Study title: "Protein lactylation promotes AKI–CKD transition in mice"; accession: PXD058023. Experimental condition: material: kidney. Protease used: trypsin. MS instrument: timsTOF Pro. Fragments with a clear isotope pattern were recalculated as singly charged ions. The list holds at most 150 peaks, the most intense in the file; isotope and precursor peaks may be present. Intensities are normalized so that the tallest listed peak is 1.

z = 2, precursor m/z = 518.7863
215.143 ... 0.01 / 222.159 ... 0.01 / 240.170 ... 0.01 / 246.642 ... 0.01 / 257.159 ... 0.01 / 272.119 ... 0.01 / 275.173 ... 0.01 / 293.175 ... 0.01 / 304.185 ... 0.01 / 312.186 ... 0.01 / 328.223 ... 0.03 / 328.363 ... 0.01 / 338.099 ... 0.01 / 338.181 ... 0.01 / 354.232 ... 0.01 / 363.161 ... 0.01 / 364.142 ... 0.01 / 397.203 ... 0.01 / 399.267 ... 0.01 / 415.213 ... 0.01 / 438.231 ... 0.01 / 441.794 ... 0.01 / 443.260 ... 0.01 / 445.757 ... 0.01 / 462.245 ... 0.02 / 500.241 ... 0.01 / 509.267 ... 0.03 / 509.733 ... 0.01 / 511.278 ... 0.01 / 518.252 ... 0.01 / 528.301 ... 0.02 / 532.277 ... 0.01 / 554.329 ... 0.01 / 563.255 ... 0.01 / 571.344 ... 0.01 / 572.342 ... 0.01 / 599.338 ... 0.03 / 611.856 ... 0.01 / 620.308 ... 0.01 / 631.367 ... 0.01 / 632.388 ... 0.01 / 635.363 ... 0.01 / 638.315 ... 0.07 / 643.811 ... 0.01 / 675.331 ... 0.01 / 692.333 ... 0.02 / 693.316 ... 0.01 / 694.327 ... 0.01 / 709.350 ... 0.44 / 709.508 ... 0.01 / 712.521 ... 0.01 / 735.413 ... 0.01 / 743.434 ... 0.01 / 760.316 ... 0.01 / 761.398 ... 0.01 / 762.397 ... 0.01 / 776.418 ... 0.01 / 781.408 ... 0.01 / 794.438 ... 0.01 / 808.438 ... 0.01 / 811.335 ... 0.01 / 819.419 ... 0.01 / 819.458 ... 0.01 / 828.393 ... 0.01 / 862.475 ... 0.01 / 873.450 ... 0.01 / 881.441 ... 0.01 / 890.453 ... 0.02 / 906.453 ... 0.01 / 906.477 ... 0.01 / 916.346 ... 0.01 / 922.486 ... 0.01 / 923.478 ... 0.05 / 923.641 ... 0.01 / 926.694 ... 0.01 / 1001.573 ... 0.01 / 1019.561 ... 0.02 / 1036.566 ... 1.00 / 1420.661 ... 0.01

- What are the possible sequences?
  {"LK[hydroxyisobutyryl]AEAYQK": "probable"}

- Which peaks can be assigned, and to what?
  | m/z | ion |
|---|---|
| 257.159 | y2-H2O |
| 275.173 | y2 |
| 328.223 | b2 |
| 399.267 | b3 |
| 438.231 | y3 |
| 462.245 | y7^2+ |
| 509.267 | y4 |
| 511.278 | b4-NH3 |
| 528.301 | b4 |
| 571.344 | a5 |
| 599.338 | b5 |
| 620.308 | y5-H2O |
| 638.315 | y5 |
| 692.333 | y6-NH3 |
| 709.350 | y6 |
| 762.397 | b6 |
| 890.453 | b7 |
| 906.453 | y7-NH3 |
| 923.478 | y7 |
| 1036.566 | precursor |

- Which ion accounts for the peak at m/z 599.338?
  The identity of the m/z 599.338 peak is b5: the first 5 residues (LKAEA), charge 1+.

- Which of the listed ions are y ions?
  y2, y3, y4, y5, y6 and y7.

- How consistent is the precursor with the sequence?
  With a calculated m/z of 518.7873, the error comes to -1.9 ppm.

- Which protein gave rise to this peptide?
  Flotillin-2 (Flot2, Q60634), residues 343 to 350.